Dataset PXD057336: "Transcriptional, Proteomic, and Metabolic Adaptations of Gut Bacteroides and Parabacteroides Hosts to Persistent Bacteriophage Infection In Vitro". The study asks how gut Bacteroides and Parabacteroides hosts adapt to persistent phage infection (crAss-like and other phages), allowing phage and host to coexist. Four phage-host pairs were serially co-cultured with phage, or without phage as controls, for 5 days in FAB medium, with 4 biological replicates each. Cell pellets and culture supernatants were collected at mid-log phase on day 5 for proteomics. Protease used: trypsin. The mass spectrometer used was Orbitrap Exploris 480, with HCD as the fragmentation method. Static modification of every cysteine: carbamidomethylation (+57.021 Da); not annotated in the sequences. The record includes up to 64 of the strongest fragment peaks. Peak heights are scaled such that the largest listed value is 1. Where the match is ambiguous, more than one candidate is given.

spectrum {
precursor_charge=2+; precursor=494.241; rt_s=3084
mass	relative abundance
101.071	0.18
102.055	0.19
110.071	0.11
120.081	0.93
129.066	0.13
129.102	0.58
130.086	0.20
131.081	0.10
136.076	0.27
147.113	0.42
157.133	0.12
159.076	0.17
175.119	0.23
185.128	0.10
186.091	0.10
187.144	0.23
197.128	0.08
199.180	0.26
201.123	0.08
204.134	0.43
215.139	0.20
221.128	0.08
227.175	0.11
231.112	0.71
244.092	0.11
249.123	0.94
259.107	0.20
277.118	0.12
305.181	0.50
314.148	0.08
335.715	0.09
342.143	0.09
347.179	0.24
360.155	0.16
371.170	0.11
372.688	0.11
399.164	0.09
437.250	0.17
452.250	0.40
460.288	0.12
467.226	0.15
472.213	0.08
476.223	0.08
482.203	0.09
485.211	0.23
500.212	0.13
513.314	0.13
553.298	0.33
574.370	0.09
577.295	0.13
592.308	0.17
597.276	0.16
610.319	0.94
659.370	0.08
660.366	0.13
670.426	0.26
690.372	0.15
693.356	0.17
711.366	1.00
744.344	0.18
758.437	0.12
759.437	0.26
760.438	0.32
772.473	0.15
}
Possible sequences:
1. EFTGTFTGK [0.99]
Modifications: none
Elemental formula: C45H66N10O15
Monoisotopic mass: 986.4709 Da
Matched intensity: 54%
Bond coverage: 7 of 8
Precursor neutral mass: 986.467 Da
Residues whose order the peaks leave open: E1-F2
Explained peaks: 711.366 -> y7 | 610.319 -> y6 | 249.123 -> a2 | 120.081 -> F immonium | 129.102 -> y1-H2O | 305.181 -> y3 | 204.134 -> y2 | 147.113 -> y1 | 452.250 -> y4 | 553.298 -> y5 | 347.179 -> y7-H2O++ | 130.086 -> y1-NH3 | 259.107 -> b2-H2O | 102.055 -> a1 | 592.308 -> y6-H2O | 159.076 -> TG internal | 693.356 -> y7-H2O | 360.155 -> b3-H2O | 277.118 -> b2 | 131.081 -> TG-CO internal